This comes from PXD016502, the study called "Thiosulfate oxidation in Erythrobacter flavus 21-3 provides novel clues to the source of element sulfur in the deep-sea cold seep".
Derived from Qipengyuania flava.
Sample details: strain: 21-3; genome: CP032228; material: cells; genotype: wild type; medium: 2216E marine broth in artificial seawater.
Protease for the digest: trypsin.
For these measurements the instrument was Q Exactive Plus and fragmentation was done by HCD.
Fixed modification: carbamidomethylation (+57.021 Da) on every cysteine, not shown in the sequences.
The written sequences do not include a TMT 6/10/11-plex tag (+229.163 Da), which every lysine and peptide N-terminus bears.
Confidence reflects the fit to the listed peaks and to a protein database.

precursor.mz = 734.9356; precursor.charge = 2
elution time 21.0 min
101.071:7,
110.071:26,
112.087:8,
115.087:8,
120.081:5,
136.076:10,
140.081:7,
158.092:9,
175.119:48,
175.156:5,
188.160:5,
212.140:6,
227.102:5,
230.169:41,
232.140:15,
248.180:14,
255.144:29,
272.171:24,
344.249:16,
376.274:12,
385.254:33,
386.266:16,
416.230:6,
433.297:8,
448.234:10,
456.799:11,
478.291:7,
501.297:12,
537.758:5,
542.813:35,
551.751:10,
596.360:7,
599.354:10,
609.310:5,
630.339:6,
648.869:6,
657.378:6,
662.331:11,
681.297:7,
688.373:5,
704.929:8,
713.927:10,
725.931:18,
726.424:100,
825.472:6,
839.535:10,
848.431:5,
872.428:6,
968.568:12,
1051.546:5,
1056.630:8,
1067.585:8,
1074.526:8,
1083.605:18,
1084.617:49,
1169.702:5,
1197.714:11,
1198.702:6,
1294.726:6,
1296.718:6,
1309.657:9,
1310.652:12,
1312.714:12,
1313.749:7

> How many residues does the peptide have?
10 residues long.

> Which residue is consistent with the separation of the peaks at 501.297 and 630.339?
Between the peaks lies a gap of 129.042, matching glutamate (E), for which the residue mass is 129.043.

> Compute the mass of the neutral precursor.
The neutral mass is 1467.857 Da, from (m/z − 1.00728) × 2.

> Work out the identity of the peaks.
{"y1 +R": 175.12, "y2 +P": 272.17, "y3 +I": 385.25, "y7": 839.54, "y8 +E": 968.57, "y9 +D": 1083.61, "b2 +RD": 501.30, "b3 +E": 630.34, "b6++ +LVI": 478.29, "b7 +E": 1084.62, "b7++": 542.81, "b8++ +I": 599.35, "y1-NH3": 158.09, "y2-NH3": 255.14, "b5-NH3": 825.47, "b7-NH3": 1067.59, "a7": 1056.63, "precursor-H2O++": 725.93, "precursor-NH3++": 726.42, "imm(R-NH3)": 112.09, "whole tag": 230.17}

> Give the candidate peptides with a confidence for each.
RDELVIEIPR
Probability: 0.99

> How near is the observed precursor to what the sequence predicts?
Referenced to the computed m/z of 734.9379, the error is -3.1 ppm.